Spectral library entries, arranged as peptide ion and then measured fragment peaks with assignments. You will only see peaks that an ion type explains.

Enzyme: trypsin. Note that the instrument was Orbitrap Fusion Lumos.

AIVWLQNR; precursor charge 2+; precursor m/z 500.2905
<pre>
157.133 | 6127 "a2"
158.092 | 112 "y1-NH3"
159.092 | 792 "Imm-W"
175.119 | 656 "y1"
185.128 | 4189 "b2"
185.165 | 173 "internal-IV-CO"
213.160 | 103 "internal-IV"
242.150 | 112 "internal-LQ"
258.160 | 814 "internal-VW-CO"
272.135 | 420 "y2-NH3"
284.196 | 651 "b3"
286.155 | 993 "internal-VW"
289.162 | 388 "y2"
399.238 | 135 "internal-IVW"
400.194 | 368 "y3-NH3"
417.220 | 1786 "y3"
428.231 | 109 "internal-WLQ"
470.277 | 254 "b4"
513.274 | 304 "y4-NH3"
530.304 | 5742 "y4"
699.355 | 1296 "y5-NH3"
716.383 | 9999 "y5"
798.422 | 155 "y6-NH3"
815.451 | 7441 "y6"
</pre>
Confidence: 0.99

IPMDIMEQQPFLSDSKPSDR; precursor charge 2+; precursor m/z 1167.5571
<pre>
104.053 | 151 "Imm-M"
120.080 | 158 "Imm-F"
175.118 | 1638 "y1"
183.148 | 489 "a2"
201.105 | 500 "internal-PM-CO"
211.144 | 553 "b2"
229.100 | 461 "internal-PM"
245.131 | 422 "internal-IM"
247.074 | 277 "internal-MD"
257.124 | 308 "internal-QQ"
258.109 | 242 "internal-EQ"
344.127 | 5170 "internal-PMD"
360.156 | 490 "y3-NH3"
389.148 | 399 "internal-MEQ"
429.216 | 1338 "a4"
457.211 | 5693 "b4"
474.230 | 3730 "y4"
570.296 | 689 "b5"
588.254 | 901 "internal-PMDIM"
602.319 | 377 "y5"
672.330 | 340 "y6-NH3"
689.356 | 4677 "y6"
701.339 | 450 "b6"
717.298 | 1343 "internal-PMDIME"
804.393 | 919 "y7"
830.380 | 324 "b7"
891.413 | 2278 "y8"
1004.495 | 488 "y9"
1086.480 | 306 "b9"
1151.567 | 452 "y10"
1231.613 | 871 "y11-NH3"
1248.620 | 9999 "y11"
1359.667 | 1040 "y12-NH3"
1376.683 | 1031 "y12"
1487.708 | 427 "y13-NH3"
1504.742 | 1160 "y13"
1633.796 | 452 "y14"
1764.820 | 937 "y15"
</pre>
Confidence: 0.99

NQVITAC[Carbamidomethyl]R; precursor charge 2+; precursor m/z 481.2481
<pre>
133.042 | 187 "Imm-C(cam)"
175.118 | 861 "y1"
204.080 | 363 "internal-AC[Carbamidomethyl]-CO"
215.114 | 309 "a2"
215.137 | 197 "internal-IT"
226.081 | 2553 "b2-NH3"
232.072 | 238 "internal-AC[Carbamidomethyl]"
243.108 | 5117 "b2"
318.122 | 637 "y2-NH3"
325.151 | 574 "b3-NH3"
335.146 | 425 "y2"
342.176 | 1715 "b3"
389.161 | 278 "y3-NH3"
406.185 | 1472 "y3"
415.220 | 513 "y7-H2O++"
455.256 | 306 "b4"
472.736 | 260 "p-NH3++"
507.234 | 5229 "y4"
603.285 | 336 "y5-NH3"
620.317 | 9999 "y5"
702.362 | 346 "y6-NH3"
719.385 | 9618 "y6"
</pre>
Confidence: 0.99